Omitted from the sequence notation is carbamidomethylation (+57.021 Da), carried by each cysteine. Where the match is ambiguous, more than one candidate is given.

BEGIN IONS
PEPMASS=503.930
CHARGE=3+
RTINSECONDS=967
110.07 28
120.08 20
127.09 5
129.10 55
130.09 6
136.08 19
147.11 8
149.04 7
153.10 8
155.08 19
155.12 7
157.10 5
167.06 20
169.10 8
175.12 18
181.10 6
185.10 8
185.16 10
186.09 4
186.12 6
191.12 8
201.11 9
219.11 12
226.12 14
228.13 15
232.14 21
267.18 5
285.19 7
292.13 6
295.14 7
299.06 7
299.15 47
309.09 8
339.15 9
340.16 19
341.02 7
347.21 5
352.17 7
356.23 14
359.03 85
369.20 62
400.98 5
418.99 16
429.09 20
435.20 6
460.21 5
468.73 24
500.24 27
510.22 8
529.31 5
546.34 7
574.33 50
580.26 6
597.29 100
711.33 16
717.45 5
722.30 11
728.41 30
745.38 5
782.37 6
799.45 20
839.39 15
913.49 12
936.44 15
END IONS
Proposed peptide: KGVAFAPGANPMHGR
Match probability: 0.99
Modified residues: none; Explained intensity: 70%; Bond coverage: 12 of 14; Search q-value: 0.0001; Protein match: Formate acetyltransferase (pflB, C7G8N9); Location: 634-648; Species: Roseburia intestinalis; Observed mass: 1508.768 Da; Order not shown by the fragments: K1-G2, F5-A6
Assignments:
175.12 → y(1)
232.14 → y(2)
369.20 → y(3)
185.10 → y(3)++
500.24 → y(4)
597.29 → y(5)
299.15 → y(5)++
711.33 → y(6)
782.37 → y(7)
839.39 → y(8)
936.44 → y(9)
468.73 → y(9)++
186.12 → b(2)
285.19 → b(3)
356.23 → b(4)
574.33 → b(6)
728.41 → b(8)
799.45 → b(9)
913.49 → b(10)
352.17 → y(3)-NH3
580.26 → y(5)-NH3
460.21 → y(9)-NH3++
169.10 → b(2)-NH3
267.18 → b(3)-H2O
546.34 → a(6)
127.09 → int. PG-CO
129.10 → int. GV-CO
155.08 → int. PG
157.10 → int. GV
186.09 → int. AN
191.12 → int. AF-CO
219.11 → int. AF
226.12 → int. APG
228.13 → int. GVA
340.16 → int. PGAN
110.07 → imm(H)
120.08 → imm(F)

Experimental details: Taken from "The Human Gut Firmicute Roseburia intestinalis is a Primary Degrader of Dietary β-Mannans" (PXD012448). Sample organism: Roseburia intestinalis L1-82. Conditions of this sample: strain: L1-82; genome: PRJNA30005; medium: YCFA with 0.5% glucose; time: mid-exponential phase. The proteins had been digested by trypsin. Recorded with HCD fragmentation (instrument: Q Exactive).